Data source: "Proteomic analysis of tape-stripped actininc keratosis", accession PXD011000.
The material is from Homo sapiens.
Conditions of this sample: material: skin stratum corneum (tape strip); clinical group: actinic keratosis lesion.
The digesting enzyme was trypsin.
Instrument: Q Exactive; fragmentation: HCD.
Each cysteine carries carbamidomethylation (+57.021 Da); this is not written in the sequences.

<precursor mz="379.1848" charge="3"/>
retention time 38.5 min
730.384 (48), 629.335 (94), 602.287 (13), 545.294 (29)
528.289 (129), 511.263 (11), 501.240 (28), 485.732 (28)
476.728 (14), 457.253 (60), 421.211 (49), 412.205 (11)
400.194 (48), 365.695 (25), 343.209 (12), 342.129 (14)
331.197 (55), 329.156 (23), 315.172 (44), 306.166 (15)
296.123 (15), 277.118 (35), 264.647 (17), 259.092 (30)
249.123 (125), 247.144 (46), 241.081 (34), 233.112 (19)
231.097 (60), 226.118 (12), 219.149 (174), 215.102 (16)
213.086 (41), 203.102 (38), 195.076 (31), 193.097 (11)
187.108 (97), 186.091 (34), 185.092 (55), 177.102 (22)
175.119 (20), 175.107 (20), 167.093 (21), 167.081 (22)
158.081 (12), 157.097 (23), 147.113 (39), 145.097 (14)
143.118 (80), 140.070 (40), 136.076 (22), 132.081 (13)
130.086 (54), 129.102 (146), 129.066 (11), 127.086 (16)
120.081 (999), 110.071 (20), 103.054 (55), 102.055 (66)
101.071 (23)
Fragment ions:
147.11 y1
457.25 y4
528.29 y5
264.65 y5^2
629.34 y6
315.17 y6^2
730.38 y7
365.70 y7^2
277.12 b2
129.10 y1-H2O
130.09 y1-NH3
343.21 y3-NH3
511.26 y5-NH3
306.17 y6-H2O^2
421.21 y8-H2O^2
485.73 y9-H2O^2
249.12 a2
175.11 int(TT-CO)
185.09 int(TT-H2O)
203.10 int(TT)
213.09 int(ET-H2O)
231.10 int(ET)
241.08 int(EE-H2O)
259.09 int(EE)
102.06 immonium E
120.08 immonium F
Interpretation: FEETTAD[Dehydrated]GRK
Estimated probability: 90%
Mods: dehydration on D7
Formula: C48H74N14O18
Calculated mass: 1134.5306 Da
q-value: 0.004
Protein's organism: Homo sapiens
Neutral mass: 1134.533 Da
Stretches of unproven order: F1-E2, D7-R9